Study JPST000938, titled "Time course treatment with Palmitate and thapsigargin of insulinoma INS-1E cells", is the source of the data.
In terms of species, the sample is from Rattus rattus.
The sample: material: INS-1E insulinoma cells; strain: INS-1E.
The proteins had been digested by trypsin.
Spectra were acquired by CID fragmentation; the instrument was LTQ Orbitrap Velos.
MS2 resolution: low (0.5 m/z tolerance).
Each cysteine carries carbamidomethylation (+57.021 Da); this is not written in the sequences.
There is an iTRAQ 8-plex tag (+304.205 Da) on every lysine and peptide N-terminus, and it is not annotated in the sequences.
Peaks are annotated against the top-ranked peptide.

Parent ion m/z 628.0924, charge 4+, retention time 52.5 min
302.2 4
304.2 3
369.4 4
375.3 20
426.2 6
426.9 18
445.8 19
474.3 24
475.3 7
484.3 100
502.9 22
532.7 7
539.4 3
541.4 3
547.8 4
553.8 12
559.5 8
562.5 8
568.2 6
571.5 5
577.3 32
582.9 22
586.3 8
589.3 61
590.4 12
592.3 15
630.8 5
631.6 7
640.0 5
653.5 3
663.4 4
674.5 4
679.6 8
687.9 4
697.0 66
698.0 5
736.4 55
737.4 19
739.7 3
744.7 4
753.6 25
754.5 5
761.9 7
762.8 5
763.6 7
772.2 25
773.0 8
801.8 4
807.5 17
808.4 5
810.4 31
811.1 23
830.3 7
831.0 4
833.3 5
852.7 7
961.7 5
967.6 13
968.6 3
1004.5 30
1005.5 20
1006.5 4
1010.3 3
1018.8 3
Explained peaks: 304.2 [y2] | 375.3 [y3] | 474.3 [y4] | 589.3 [y5] | 736.4 [y6] | 807.5 [y7] | 445.8 [y8(2+)] | 1004.5 [y9] | 502.9 [y9(2+)] | 559.5 [y10(2+)] | 772.2 [y14(2+)] | 852.7 [b2] | 426.9 [b2(2+)] | 967.6 [b3] | 484.3 [b3(2+)] | 697.0 [b7(2+)] | 753.6 [b8(2+)] | 810.4 [b9(2+)] | 475.3 [y4+i] | 590.4 [y5+i] | 737.4 [y6+i] | 808.4 [y7+i] | 968.6 [b3+i] | 1005.5 [y9+i]
Top candidate: KDDPLTNLNT[Dehydrated]AFDVAER
P(correct): 85%
Other candidates: anything else (prob. 15%)
PTMs: dehydration on T10
Elemental formula: C96[13C]14H177N29[15N]2O35
Mass error: -1.1 ppm
Backbone bonds with an ion: 11 of 16
Precursor neutral mass: 2508.340 Da
Order taken from the database: K1-D2, P4-N7, E16-R17